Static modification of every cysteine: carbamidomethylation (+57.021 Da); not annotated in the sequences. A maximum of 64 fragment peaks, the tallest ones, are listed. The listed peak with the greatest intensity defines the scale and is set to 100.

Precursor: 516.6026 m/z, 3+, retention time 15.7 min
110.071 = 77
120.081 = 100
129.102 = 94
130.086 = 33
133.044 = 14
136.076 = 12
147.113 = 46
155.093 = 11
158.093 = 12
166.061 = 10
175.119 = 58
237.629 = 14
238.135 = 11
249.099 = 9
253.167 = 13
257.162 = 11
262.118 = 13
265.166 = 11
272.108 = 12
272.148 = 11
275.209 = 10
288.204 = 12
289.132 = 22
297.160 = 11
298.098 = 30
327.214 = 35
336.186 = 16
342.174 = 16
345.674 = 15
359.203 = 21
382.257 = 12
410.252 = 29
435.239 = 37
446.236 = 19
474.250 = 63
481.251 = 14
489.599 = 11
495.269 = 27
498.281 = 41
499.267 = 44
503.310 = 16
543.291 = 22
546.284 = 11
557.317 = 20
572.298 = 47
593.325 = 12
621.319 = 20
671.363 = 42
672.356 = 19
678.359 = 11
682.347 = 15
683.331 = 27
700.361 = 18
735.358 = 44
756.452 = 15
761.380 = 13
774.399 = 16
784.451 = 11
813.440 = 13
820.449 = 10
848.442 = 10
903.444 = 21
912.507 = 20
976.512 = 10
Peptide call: RLGM[Oxidation]FNIQHCKK (almost certain, 99%)
Molecular formula: C66H110N22O17S2
Mass error: -0.1 ppm
Explained intensity: 64%
Bond coverage: 9 of 11
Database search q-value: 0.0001
Stretches of unproven order: R1-G3
Labelled peaks:
| m/z | ion |
|---|---|
| 147.113 | y(1) |
| 275.209 | y(2) |
| 435.239 | y(3) |
| 572.298 | y(4) |
| 700.361 | y(5) |
| 813.440 | y(6) |
| 327.214 | b(3) |
| 474.250 | b(4) |
| 237.629 | b(4) 2+ |
| 621.319 | b(5) |
| 735.358 | b(6) |
| 848.442 | b(7) |
| 976.512 | b(8) |
| 129.102 | y(1)-H2O |
| 130.086 | y(1)-NH3 |
| 683.331 | y(5)-NH3 |
| 253.167 | b(2)-NH3 |
| 410.252 | b(4)-CH4SO |
| 557.317 | b(5)-CH4SO |
| 671.363 | b(6)-CH4SO |
| 784.451 | b(7)-CH4SO |
| 912.507 | b(8)-CH4SO |
| 593.325 | a(5) |
| 820.449 | a(7) |
| 495.269 | parent-CH4SO 3+ |
| 774.399 | parent 2+ |
| 262.118 | internal-FN |
| 289.132 | internal-CK |
| 298.098 | internal-HC |
| 110.071 | H immonium |
| 120.081 | F immonium |
| 133.044 | C(cam) immonium |

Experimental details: Taxon: Homo sapiens. Sample conditions: material: urine; method: Orbitrap Exploris 480, FAIMS 3 compensation voltages, 180 min gradient. Digestion protease: trypsin. The fragments were produced by HCD.